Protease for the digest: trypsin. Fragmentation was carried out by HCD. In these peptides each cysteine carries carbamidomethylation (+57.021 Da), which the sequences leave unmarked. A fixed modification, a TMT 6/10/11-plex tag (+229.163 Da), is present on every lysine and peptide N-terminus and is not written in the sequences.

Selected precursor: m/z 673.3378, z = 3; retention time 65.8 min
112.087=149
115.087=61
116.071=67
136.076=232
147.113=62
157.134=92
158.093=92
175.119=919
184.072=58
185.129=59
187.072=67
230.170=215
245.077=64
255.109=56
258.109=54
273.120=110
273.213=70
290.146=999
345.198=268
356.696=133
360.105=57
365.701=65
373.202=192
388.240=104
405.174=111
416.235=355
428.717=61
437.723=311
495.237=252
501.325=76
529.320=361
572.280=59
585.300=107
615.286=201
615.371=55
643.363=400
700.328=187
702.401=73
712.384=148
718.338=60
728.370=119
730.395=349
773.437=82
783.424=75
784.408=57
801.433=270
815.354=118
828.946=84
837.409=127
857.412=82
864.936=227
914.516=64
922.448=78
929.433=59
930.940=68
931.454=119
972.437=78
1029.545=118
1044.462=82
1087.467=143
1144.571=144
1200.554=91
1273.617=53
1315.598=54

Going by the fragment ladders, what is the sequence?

Converting the precursor at m/z 673.3378 (3+) to neutral mass gives 2016.992 Da.

The y series goes from the C-terminus, and its starting value is water plus a proton (19.018):
y1 175.119: +156.101 = R
y2 290.146: +115.027 = D
y3 405.174: +115.028 = D
From: last y ion; to: whole peptide (MH+); difference: 1612.82 = a stretch that the mass alone does not identify

Beginning at a proton (1.007), read the b ions from the N-terminus:
b1 345.198: +344.191 = D with the terminal +229.16
b2 416.235: +71.037 = A
b3 529.320: +113.085 = L/I
b4 643.363: +114.043 = N
b5 730.395: +87.032 = S
b6 801.433: +71.038 = A
b7 914.516: +113.083 = L/I
b8 1029.545: +115.029 = D
b9 1144.571: +115.026 = D
b10 1273.617: +129.046 = E

The complement of y 405.174 lies 340.22 from b 1273.617: a stretch that the mass alone does not identify

From these steps alone: DALNSALDDE[340.22 Da]DDR. Each L may be isoleucine.

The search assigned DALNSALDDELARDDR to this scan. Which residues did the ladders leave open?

The gap of 340.22 is LAR, calculated 340.222.
Calculated mass 2016.992 Da; observed 2016.992 Da.

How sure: very strong, 99%
Annotated peaks: {"imm. R-NH3": 112.087, "int AL-CO": 157.134, "y(1)-NH3": 158.093, "y(1)": 175.119, "int AL": 185.129, "cleaved tag": 230.170, "int DE": 245.077, "y(2)-NH3": 273.120, "y(2)": 290.146, "b(1)": 345.198, "int DDE": 360.105, "y(6)++": 373.202, "a(2)": 388.240, "y(3)": 405.174, "b(2)": 416.235, "y(7)-H2O++": 428.717, "y(7)++": 437.723, "y(8)++": 495.237, "a(3)": 501.325, "b(3)": 529.320, "y(5)-NH3": 615.286, "a(4)": 615.371, "b(4)": 643.363, "a(5)": 702.401, "b(5)-H2O": 712.384, "y(6)-NH3": 728.370, "b(5)": 730.395, "a(6)": 773.437, "b(6)-H2O": 783.424, "b(6)-NH3": 784.408, "b(6)": 801.433, "y(15)++": 837.409, "y(7)-NH3": 857.412, "b(14)++": 864.936, "b(7)": 914.516, "b(15)++": 922.448, "y(8)-NH3": 972.437, "b(8)": 1029.545, "y(9)-NH3": 1087.467, "b(9)": 1144.571, "y(10)-NH3": 1200.554, "b(10)": 1273.617}